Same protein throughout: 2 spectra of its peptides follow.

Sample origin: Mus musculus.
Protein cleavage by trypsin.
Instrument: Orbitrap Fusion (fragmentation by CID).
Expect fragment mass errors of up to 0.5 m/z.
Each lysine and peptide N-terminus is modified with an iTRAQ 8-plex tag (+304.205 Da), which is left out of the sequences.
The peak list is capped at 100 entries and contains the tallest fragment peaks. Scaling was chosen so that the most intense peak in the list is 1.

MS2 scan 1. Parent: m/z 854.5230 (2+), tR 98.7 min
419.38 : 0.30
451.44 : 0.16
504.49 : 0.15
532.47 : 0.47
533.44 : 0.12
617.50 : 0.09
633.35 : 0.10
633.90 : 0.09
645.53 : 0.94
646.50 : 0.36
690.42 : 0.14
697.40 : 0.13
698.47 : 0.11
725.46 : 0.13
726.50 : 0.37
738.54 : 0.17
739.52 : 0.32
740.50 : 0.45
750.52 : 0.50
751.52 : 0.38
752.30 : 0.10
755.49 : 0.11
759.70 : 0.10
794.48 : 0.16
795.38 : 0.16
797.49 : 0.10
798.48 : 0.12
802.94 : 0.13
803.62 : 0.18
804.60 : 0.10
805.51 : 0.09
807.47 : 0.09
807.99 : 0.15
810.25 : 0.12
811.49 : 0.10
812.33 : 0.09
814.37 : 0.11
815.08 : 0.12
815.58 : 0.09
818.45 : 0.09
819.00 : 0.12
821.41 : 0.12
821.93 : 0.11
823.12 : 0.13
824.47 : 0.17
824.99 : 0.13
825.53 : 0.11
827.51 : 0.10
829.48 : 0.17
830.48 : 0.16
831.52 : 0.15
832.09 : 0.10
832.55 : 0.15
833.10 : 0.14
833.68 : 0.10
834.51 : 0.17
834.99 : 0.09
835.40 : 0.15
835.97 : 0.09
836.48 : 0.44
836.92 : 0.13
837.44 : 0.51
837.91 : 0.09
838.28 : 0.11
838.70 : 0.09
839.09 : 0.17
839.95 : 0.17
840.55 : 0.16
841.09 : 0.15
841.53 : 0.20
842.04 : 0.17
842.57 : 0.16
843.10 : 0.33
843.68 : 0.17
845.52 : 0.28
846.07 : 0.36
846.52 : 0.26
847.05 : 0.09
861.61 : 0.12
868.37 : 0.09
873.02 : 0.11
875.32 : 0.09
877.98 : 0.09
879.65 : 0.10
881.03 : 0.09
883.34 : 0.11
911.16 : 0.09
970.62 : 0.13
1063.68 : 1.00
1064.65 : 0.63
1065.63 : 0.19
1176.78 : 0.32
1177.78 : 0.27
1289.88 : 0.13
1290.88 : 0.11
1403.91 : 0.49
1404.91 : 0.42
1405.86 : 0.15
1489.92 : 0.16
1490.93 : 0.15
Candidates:
1. NILPVESSLK (confidence 0.95)
What each peak is:
| m/z | ion |
|---|---|
| 1063.68 | y7 |
| 645.53 | b3 |
| 1064.65 | y7 13C |
| 532.47 | b2 or y7++ |
| 646.50 | b3 13C |
| 1176.78 | y8 |
| 419.38 | b1 |
| 845.52 | precursor-H2O++ |
| 1177.78 | y8 13C |
| 841.53 | b5 |
| 738.54 | y4 |
| 451.44 | y1 |
| 504.49 | a2 |
| 970.62 | b6 |
| 725.46 | b4-NH3 |
| 1289.88 | y9 |
| 1290.88 | y9 13C |
| 617.50 | a3 |

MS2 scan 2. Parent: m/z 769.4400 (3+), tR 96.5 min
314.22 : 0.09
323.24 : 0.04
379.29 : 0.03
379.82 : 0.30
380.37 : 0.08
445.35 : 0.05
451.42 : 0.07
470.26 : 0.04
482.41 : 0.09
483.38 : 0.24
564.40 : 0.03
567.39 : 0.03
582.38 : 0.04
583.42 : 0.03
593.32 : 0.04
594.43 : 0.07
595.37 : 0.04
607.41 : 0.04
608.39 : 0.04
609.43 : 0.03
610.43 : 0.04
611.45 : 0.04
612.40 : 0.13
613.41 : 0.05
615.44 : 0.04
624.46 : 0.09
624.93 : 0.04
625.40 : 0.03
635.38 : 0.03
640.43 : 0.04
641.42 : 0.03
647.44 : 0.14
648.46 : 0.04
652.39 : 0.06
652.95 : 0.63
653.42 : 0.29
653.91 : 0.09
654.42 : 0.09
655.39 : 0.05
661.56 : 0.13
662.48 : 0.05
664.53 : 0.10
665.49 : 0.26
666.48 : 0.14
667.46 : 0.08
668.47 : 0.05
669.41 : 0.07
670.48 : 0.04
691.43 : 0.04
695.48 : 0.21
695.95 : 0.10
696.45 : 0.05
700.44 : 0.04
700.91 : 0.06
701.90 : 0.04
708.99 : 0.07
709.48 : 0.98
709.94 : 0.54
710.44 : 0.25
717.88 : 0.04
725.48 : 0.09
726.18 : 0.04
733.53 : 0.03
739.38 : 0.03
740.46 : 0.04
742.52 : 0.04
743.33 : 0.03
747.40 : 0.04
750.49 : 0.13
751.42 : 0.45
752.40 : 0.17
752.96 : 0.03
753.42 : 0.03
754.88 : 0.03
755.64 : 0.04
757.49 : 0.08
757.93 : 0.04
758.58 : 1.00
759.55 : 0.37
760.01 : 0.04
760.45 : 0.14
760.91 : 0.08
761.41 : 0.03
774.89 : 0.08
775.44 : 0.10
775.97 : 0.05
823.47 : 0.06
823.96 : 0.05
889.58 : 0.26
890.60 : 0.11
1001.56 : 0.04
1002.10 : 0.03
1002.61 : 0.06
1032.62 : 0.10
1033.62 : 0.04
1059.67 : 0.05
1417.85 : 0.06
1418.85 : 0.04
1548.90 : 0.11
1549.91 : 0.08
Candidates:
1. TREELVSQGIMPPLK (confidence 0.99)
What each peak is:
| m/z | ion |
|---|---|
| 758.58 | y4 |
| 709.48 | b10++ |
| 652.95 | b9++ |
| 759.55 | y4 13C |
| 379.82 | y4++ |
| 889.58 | y5 |
| 661.56 | y3 |
| 1548.90 | b11 |
| 890.60 | y5 13C |
| 1032.62 | b6 |
| 624.46 | b8++ |
| 1549.91 | b11 13C |
| 594.43 | y8++ |
| 451.42 | y1 |
| 1417.85 | b10 |
| 1002.61 | y6 |
| 823.47 | b12++ |
| 662.48 | y3 13C |
| 1059.67 | y7 |
| 691.43 | b3 |
| 1033.62 | b6 13C |
| 1418.85 | b10 13C |
| 564.40 | y2 |

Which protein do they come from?
Myocardin-related transcription factor A (Mrtfa, Q8K4J6).

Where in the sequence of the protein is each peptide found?
TREELVSQGIMPPLK (26-40), NILPVESSLK (122-131).

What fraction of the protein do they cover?
25 of its 964 residues (3%).